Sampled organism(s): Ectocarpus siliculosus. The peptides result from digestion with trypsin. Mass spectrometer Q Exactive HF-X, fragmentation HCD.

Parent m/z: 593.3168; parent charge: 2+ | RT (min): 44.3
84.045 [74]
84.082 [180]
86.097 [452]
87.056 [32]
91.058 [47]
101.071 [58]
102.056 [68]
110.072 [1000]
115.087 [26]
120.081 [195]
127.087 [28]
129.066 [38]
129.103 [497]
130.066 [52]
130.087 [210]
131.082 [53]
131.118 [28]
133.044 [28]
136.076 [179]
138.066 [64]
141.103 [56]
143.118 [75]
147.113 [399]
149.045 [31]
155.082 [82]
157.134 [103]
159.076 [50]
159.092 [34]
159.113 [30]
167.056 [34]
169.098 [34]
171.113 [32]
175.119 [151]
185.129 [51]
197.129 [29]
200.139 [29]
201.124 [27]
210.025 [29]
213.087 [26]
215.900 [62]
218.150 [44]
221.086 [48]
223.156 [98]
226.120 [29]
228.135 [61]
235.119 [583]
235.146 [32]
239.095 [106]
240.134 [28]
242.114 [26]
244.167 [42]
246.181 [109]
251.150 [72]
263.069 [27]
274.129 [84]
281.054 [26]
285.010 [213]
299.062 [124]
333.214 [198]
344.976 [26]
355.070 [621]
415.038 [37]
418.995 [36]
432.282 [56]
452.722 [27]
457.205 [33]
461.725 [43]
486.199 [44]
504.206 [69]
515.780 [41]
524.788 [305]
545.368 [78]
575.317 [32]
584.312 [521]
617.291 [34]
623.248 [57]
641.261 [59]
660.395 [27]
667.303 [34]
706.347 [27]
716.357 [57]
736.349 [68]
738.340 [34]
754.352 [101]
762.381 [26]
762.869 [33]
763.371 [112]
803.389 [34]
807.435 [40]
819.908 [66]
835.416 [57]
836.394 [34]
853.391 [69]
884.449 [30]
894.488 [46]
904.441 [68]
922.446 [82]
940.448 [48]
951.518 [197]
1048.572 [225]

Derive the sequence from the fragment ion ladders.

The uncharged mass of the precursor at m/z 593.3168 (2+) is 1184.619 Da.

y fragments, read from the C-terminus, starting with one water and one proton (19.018):
y1 147.113: +128.095 = K
y2 246.181: +99.068 = V
y3 333.214: +87.033 = S
y4 432.282: +99.068 = V
y5 545.368: +113.086 = L/I
y6 660.395: +115.027 = D
y8 894.488: +234.093 = perhaps A + Y, or F + S, or H + P (order unknown)
y9 951.518: +57.030 = G
y10 1048.572: +97.054 = P
From the last y ion up to MH+: 137.05 = H

Reading the b ions from the N-terminus, with a proton (1.007) as the start:
b2 235.119: +234.112 = perhaps A + Y, or F + S, or H + P (order unknown)
b ion 641.261: +406.142 = a stretch that the mass alone does not identify
b ion 754.352: +113.091 = L/I
b ion 940.448: +186.096 = perhaps W, or S + V (order unknown)
Subtract the last b ion from the whole peptide (MH+, less water): 227.17 = perhaps K + V (order unknown)

Result: HPG(234.093 Da)DLVSVK, incomplete where a mass is shown. L = Leu or Ile.

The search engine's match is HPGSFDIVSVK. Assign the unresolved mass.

234.093 Da is SF, whose residues add up to 234.100.
Total: 1184.619 Da calculated, 1184.619 Da from the precursor.

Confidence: firm, 99%
Labelled peaks: immonium H 110.072, b2 235.119, prec-H2O²⁺ 584.312, y1-H2O 129.103, immonium L/I 86.097, y1 147.113, y10²⁺ 524.788, y10 1048.572, y1-NH3 130.087, y3 333.214, y9 951.518, immonium F 120.081, immonium K-NH3 84.082, y2 246.181, b7 754.352, b3-H2O 274.129, internal-PG 155.082, b9-H2O 922.446, y5 545.368, internal-PGSFD 504.206, b7-H2O 736.349, b6 641.261, b8-H2O 835.416, y4 432.282, b9 940.448, y8 894.488, b9-H2O²⁺ 461.725, y10-H2O²⁺ 515.780, internal-PGSFDI 617.291, internal-PG-CO 127.087, y6 660.395, internal-PGS 242.114